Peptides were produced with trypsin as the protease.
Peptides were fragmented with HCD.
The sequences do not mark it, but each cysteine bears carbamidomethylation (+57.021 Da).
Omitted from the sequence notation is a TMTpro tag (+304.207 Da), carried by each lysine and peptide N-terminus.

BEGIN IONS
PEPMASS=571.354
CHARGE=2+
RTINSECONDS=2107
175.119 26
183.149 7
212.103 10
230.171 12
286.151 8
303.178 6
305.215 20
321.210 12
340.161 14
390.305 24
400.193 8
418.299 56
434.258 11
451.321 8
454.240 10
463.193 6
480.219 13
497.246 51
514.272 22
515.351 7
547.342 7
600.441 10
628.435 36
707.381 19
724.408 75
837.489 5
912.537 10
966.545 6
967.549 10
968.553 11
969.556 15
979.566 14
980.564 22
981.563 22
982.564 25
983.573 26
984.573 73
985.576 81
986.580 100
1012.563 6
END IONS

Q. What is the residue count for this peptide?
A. Its length is 7 residues.

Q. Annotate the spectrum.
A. y1 +R 175.12, y2 +Q 303.18, y4 +PN 514.27, y6 +PL 724.41, b1 +L 418.30, b2 +P 515.35, b3 +L 628.44, y2-NH3 286.15, y3-NH3 400.19, y4-NH3 497.25, y6-NH3 707.38, a1 390.31, a3 600.44, int(PNQ) 340.16, tag ion 305.22

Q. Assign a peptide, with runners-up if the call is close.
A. LPLPNQR
ID confidence: high

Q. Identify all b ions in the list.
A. b1, b2 and b3.

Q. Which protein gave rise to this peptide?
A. BCL-6 corepressor-like protein 1 (BCORL1, Q5H9F3), residues 633 to 639.

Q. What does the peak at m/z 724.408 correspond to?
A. m/z 724.408 is assigned as y6, that is, the last 6 residues (PLPNQR), charge 1+.

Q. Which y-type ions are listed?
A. y1, y2, y4 and y6.